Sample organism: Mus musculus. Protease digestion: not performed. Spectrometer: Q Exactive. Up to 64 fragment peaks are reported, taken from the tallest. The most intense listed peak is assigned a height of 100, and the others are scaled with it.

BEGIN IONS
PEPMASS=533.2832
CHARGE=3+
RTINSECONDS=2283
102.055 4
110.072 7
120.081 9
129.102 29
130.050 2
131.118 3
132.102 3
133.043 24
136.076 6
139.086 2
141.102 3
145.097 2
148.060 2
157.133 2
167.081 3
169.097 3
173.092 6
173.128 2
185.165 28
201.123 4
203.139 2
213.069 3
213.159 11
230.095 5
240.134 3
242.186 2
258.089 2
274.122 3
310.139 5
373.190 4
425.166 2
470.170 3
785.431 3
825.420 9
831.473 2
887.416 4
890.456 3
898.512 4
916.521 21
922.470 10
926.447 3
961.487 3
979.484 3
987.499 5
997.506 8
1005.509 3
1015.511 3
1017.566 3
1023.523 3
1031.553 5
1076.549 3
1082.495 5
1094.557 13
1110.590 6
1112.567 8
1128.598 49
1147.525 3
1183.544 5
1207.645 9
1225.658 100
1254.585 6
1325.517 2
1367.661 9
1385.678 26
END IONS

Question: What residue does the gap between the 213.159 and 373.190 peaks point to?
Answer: The step is 160.031; cysteine (C) with carbamidomethylation has residue mass 160.031 and matches it.

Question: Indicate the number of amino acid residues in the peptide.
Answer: 14 residues in total.

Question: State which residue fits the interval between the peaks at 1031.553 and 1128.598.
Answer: Gap: 97.045 | Match: proline (P) | Residue mass: 97.053

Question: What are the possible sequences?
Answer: VLC(cam)PPDQREAKTAL
Confidence: confident, 99%

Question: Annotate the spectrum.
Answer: {"102.055": "Imm-E", "132.102": "y1", "133.043": "Imm-C(cam)", "145.097": "internal TA-CO", "173.092": "internal TA", "185.165": "a2", "203.139": "y2", "213.159": "b2", "230.095": "internal C(cam)P-CO", "258.089": "internal C(cam)P", "274.122": "internal LC(cam)", "310.139": "internal PPD", "373.190": "b3", "470.170": "internal C(cam)PPD", "898.512": "y8-H2O", "916.521": "y8", "1031.553": "y9", "1110.590": "y10-H2O", "1128.598": "y10", "1207.645": "y11-H2O", "1225.658": "y11", "1367.661": "y12-H2O", "1385.678": "y12"}

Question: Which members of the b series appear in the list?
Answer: b2 and b3.